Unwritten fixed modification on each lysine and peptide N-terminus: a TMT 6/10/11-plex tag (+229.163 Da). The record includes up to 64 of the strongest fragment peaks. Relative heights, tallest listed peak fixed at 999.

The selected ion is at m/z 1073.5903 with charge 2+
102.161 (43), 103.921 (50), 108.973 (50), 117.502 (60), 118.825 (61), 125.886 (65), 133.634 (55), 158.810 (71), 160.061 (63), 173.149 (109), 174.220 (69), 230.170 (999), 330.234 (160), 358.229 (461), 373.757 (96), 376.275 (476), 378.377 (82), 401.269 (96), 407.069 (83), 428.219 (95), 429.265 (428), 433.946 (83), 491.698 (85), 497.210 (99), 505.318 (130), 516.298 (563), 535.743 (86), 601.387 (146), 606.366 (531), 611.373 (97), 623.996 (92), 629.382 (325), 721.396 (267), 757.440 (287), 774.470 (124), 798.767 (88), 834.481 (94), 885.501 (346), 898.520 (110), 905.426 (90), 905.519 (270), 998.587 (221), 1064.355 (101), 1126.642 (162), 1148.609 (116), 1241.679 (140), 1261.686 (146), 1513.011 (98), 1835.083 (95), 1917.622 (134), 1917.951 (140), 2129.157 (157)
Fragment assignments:
mz,ion
230.170,intact tag
516.298,b(3)
606.366,y(3)
376.275,y(1)
358.229,b(1)
429.265,b(2)
885.501,b(6)
629.382,b(4)
757.440,b(5)
905.519,y(6)
721.396,y(4)
998.587,b(7)
1126.642,b(8)
330.234,a(1)
601.387,a(4)
1261.686,y(9)
1241.679,b(9)
505.318,y(2)
1148.609,y(8)
611.373,b(4)-H2O
401.269,a(2)
834.481,y(5)
Candidate: QASIQQIQDAIDTEK
Confidence: 99%
Chemical formula: C86[13C]8H158N22[15N]2O32
Mass error: -1.1 ppm
Cleavages seen: 14 of 14
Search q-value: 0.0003

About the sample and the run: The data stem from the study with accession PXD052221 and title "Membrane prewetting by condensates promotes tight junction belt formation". Sample organism: Canis lupus familiaris. Conditions of this sample: strain: MDCK-II. The proteins underwent trypsin digestion. Mass spectrometer: Orbitrap Fusion Lumos.